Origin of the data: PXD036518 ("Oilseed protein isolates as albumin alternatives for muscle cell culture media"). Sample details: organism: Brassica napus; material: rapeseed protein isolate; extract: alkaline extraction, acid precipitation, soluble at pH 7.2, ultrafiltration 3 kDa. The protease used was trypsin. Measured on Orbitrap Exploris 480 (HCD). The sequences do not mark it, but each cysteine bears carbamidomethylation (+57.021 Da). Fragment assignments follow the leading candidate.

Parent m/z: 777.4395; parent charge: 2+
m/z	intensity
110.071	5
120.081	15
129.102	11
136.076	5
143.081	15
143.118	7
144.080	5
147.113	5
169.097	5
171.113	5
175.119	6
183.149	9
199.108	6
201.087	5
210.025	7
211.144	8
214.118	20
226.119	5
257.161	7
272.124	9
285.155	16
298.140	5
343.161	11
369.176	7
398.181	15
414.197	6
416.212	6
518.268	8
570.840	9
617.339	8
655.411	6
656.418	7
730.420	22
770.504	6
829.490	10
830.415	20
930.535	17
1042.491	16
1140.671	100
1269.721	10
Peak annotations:
175.119	y1
518.268	y6
617.339	y7
730.420	y8
829.490	y9
930.535	y10
1140.671	y12
570.840	y12²⁺
1269.721	y13
143.081	b2
214.118	b3
285.155	b4
414.197	b5
257.161	a4
183.149	PL-CO internal
201.087	AE internal
211.144	PL internal
272.124	AAE internal
298.140	AEP internal
343.161	AAAE internal
369.176	AAEP internal
Hits:
#1 AAAAEPLTVLVTGAGGR 0.99
Mods: none
Formula: C67H116N20O22
Precursor error: +4.6 ppm
Matched intensity: 66%
Bond coverage: 10 of 16
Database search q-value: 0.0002
Neutral mass: 1552.864 Da
Specificity: one end was not made by the enzyme
Residues whose order the peaks leave open: P6-L7, T12-G16